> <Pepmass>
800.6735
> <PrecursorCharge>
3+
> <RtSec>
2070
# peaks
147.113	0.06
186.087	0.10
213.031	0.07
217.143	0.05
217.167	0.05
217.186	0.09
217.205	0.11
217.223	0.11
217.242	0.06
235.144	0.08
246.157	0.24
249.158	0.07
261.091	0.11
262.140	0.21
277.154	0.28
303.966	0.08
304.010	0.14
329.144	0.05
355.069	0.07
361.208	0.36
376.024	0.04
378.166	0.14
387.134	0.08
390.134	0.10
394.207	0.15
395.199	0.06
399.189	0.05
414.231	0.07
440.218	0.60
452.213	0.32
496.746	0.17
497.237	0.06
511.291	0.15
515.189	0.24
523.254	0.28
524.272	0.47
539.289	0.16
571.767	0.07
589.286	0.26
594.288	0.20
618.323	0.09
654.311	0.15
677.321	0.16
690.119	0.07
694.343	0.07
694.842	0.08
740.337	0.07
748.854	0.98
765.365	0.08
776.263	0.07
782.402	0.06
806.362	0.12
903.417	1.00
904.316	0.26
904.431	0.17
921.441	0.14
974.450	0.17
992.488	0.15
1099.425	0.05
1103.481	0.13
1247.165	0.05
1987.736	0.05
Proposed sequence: MEEPC[+57.0215]EQPPAQEAPESTQDAR, probability 0.99
PTMs: carbamidomethylation on C5 | Molecular formula: C96H150N28O40S2 | Theoretical neutral mass: 2399.0006 Da | Share of listed intensity explained: 47% | Cleavages seen: 10 of 20 | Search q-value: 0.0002 | Taxon: Bos taurus | Neutral mass: 2398.999 Da
Peak assignments:
- 246.157: y_2
- 677.321: y_6
- 806.362: y_7
- 903.417: y_8
- 452.213: y_8++
- 974.450: y_9
- 1103.481: y_10
- 748.854: y_14++
- 261.091: b_2
- 390.134: b_3
- 776.263: b_6
- 904.316: b_7
- 740.337: y_14-NH3++
- 329.144: internal AQE
- 387.134: internal EPC[+57.0215]
- 394.207: internal QPPA
- 497.237: internal PAQEA
- 515.189: internal PC[+57.0215]EQ
- 523.254: internal PPAQE
- 594.288: internal PPAQEA

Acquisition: The specimen is from Bos taurus. Recorded for this sample: material: hypothalamic arcuate nucleus. Digestion was done with trypsin. Acquired on Q Exactive HF with HCD.